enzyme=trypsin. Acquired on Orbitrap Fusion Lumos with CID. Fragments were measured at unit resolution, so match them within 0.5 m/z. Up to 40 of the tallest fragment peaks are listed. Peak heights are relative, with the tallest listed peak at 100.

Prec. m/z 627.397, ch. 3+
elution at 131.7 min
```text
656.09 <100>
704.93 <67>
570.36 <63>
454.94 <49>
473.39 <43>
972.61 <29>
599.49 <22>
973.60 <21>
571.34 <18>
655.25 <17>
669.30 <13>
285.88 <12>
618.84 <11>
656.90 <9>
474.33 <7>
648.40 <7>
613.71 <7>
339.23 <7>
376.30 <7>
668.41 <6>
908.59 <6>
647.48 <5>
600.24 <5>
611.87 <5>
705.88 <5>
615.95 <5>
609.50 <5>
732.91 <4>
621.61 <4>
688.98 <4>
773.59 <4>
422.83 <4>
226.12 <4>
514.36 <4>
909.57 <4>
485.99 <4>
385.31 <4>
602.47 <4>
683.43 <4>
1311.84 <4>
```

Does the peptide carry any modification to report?
Yes, as follows: a TMT 6/10/11-plex tag on the N-terminus and a TMT 6/10/11-plex tag on K13.

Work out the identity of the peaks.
[(285.88, "y(3)^2+"), (376.30, "y(1)"), (422.83, "b(6)^2+"), (454.94, "y(6)^2+"), (473.39, "y(2)"), (474.33, "y(2) 13C"), (570.36, "y(3)"), (571.34, "y(3) 13C"), (599.49, "b(9)^2+"), (621.61, "p-H2O^3+"), (656.09, "b(10)^2+"), (683.43, "y(4)"), (704.93, "b(11)^2+"), (773.59, "b(5)"), (908.59, "y(6)"), (909.57, "y(6) 13C"), (972.61, "b(7)"), (973.60, "b(7) 13C")]

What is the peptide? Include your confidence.
[TMT6plex]-LLFGIAQPQLPPK[TMT6plex]
Match probability: 99%

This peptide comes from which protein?
GPI-anchor transamidase component PIGS (PIGS, Q96S52), residues 395 to 407.

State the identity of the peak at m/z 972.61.
What appears at m/z 972.61 is b(7), namely the first 7 residues (LLFGIAQ), charge 1+.

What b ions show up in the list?
b5, b6, b7, b9, b10 and b11.

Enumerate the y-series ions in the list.
y1, y2, y3, y4 and y6.